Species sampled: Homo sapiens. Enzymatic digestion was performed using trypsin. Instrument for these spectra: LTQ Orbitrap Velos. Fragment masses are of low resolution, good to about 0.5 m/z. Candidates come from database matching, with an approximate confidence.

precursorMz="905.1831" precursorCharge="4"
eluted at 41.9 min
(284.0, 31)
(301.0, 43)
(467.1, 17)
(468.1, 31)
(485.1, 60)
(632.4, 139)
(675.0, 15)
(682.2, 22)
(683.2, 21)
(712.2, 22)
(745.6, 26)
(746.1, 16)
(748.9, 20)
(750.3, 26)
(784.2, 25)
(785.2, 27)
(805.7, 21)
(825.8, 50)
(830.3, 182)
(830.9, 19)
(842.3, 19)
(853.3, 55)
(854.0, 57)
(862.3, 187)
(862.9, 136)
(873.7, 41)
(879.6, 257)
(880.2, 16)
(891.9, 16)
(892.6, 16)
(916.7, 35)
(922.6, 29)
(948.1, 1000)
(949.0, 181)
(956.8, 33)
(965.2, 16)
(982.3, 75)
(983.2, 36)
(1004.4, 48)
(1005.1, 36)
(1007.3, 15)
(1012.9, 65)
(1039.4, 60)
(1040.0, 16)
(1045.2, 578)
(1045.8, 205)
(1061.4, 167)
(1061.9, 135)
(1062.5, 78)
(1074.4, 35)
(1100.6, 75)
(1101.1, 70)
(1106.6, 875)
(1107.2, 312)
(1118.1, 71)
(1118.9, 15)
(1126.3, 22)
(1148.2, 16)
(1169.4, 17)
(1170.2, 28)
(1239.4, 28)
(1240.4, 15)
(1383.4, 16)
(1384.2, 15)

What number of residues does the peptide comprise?
Residues: 32.

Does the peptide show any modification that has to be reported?
No modifications to list.

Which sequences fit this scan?
  WNPSPPACEPNSCINLPDIPHASWETYPRPTK, 99%

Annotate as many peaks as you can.
948.1: y16++ | 632.4: y16+++ | 1004.4: y17++ | 1061.9: y18++ | 1118.1: y19++ | 879.6: y23+++ | 1045.2: y28+++ | 1106.6: y30+++ | 301.0: b2 | 485.1: b4 | 750.3: b7 | 853.3: b8 | 982.3: b9 | 284.0: b2-NH3 | 468.1: b4-NH3 | 862.3: y7 or b16++ | 983.2: b9 isotope

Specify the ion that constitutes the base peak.
The signal at m/z 948.1 corresponds to y16++, namely the last 16 residues (PDIPHASWETYPRPTK), charge 2+.

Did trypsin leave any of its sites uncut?
The peptide contains none.

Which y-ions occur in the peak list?
y16, y17, y18, y19, y23, y28 and y30.

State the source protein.
C4b-binding protein alpha chain (C4BPA, P04003), residues 287 to 318.